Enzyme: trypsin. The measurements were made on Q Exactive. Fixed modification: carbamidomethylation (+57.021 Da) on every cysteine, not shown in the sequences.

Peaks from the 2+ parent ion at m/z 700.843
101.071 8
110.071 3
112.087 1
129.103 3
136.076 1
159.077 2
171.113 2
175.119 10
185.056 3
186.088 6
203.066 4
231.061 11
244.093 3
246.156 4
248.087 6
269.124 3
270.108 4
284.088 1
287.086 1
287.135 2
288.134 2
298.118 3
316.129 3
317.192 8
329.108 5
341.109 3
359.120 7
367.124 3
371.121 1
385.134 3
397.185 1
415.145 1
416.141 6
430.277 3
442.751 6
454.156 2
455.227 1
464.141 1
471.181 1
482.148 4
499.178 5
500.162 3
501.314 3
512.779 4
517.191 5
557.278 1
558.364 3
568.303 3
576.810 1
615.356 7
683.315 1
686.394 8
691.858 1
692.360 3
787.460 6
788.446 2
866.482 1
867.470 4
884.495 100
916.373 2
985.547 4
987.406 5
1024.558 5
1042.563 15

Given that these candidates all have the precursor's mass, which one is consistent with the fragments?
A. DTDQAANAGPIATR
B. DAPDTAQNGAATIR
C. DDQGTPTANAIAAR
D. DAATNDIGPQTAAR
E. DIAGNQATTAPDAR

Option C, DDQGTPTANAIAAR. The counts of b and y ions that match are 1 for A, 1 for B, 15 for C, 3 for D and 2 for E.

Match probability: 99%
Explained peaks: imm(Q) 101.071; imm(R-NH3) 112.087; int. GT 159.077; y1 175.119; int. QG 186.088; a2 203.066; b2 231.061; int. DQ 244.093; y2 246.156; int. QGT-H2O 269.124; int. QGT 287.135; y3 317.192; b3-H2O 341.109; b3 359.120; b4 416.141; y4 430.277; y9²⁺ 442.751; int. PTANA 455.227; b5-H2O 499.178; b5-NH3 500.162; y5 501.314; y11-H2O²⁺ 512.779; b5 517.191; y12-H2O²⁺ 576.810; y6 615.356; y7 686.394; y9-H2O 866.482; y9-NH3 867.470; y9 884.495; y10 985.547; y11-H2O 1024.558; y11 1042.563